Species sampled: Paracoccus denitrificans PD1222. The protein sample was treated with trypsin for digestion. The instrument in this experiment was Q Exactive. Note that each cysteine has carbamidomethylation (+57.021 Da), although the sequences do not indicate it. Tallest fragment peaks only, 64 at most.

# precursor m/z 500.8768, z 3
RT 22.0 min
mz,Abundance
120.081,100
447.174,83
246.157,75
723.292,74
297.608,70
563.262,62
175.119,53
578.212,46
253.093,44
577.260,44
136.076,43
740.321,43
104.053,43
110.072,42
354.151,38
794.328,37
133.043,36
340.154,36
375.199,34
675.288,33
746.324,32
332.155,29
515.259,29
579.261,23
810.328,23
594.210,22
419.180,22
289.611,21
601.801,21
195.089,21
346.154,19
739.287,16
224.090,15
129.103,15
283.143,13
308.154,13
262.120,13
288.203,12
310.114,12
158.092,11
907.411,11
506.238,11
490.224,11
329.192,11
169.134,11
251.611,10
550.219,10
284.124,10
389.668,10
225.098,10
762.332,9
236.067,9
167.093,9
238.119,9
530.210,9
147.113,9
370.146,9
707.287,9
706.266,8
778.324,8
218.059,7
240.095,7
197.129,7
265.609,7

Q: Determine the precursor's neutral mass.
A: 1499.609 Da. Working: subtract the proton mass 1.00728 from the m/z, then multiply by 3.

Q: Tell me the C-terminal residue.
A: R (arginine).

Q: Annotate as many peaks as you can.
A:
* 175.119 = y1
* 246.157 = y2
* 375.199 = y3
* 506.238 = y4
* 563.262 = y5
* 723.292 = y6
* 794.328 = y7
* 907.411 = y8
* 253.093 = b2
* 310.114 = b3
* 447.174 = b4
* 224.090 = b4²⁺
* 594.210 = b5
* 297.608 = b5²⁺
* 707.287 = b6
* 354.151 = b6²⁺
* 778.324 = b7
* 389.668 = b7²⁺
* 158.092 = y1-NH3
* 706.266 = y6-NH3
* 530.210 = b5-CH4SO
* 225.098 = a2
* 419.180 = a4
* 167.093 = HG-CO internal
* 195.089 = HG internal
* 218.059 = CG internal
* 104.053 = immonium M
* 110.072 = immonium H
* 133.043 = immonium C(cam)

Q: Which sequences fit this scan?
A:
  DHGHM[Oxidation]LACGMEAR, probability 99%